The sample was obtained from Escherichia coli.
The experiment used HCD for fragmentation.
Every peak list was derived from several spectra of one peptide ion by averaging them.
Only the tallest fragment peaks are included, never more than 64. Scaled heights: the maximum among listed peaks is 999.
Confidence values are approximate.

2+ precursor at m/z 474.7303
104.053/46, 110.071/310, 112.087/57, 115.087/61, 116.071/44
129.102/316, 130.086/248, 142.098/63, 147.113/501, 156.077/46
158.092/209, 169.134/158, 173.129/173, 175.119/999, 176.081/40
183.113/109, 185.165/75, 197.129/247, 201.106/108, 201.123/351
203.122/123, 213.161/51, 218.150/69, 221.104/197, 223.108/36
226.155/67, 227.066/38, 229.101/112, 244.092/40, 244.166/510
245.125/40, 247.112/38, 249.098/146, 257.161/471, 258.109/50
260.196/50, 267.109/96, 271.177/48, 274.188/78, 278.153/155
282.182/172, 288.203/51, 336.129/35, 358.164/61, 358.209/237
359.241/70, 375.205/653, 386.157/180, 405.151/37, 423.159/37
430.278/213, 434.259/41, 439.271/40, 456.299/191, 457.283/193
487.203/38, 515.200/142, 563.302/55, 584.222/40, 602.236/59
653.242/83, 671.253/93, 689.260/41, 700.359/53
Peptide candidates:
  Q(-17.03)HHESSLK (0.99)
Elemental formula: C40H61N13O14; Monoisotopic mass: 947.4461 Da; Share of listed intensity explained: 28%; Cleavages seen: 6 of 7
Matched peaks: 110.071 imm(H); 129.102 y1-H2O; 130.086 y1-NH3; 147.113 y1; 221.104 a2; 249.098 b2; 260.196 y2; 336.129 b6-H2O(2+); 358.164 a3; 386.157 b3; 434.259 y4; 487.203 a4; 515.200 b4; 563.302 y5; 584.222 b5-H2O; 602.236 b5; 671.253 b6-H2O; 689.260 b6; 700.359 y6